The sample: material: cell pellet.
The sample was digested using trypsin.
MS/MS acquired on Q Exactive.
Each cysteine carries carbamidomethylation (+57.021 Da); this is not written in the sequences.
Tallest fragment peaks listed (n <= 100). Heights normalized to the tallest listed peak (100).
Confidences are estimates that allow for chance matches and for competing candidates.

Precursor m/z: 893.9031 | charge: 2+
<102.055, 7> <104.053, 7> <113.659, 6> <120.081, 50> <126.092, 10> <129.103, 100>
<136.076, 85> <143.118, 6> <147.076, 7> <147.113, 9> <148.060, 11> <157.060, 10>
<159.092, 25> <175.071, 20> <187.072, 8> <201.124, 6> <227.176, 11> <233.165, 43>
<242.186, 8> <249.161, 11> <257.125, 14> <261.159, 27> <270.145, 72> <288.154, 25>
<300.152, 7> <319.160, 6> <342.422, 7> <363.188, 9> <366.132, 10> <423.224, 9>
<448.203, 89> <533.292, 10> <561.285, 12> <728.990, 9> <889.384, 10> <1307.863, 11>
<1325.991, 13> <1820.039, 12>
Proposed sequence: SSLYSDMWNAAIKGDE (90%)
Modifications: none
Molecular formula: C77H115N19O28S
Monoisotopic mass: 1785.7880 Da
Precursor error: +2.1 ppm
Cleavages seen: 5 of 15
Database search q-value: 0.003
Protein match: ABC transporter ATP-binding protein (FUT82_03880, A0A0B7GWI6)
Position in protein: 556-571
Precursor neutral mass: 1785.792 Da
Assignments: y1 = 148.060, y4 = 448.203, y5 = 561.285, b2 = 175.071, b3 = 288.154, b2-H2O = 157.060, b3-H2O = 270.145, a2 = 147.076, SL internal = 201.124, IK internal = 242.186, NAA internal = 257.125, YSD internal = 366.132, Imm-E = 102.055, Imm-M = 104.053, Imm-Y = 136.076, Imm-W = 159.092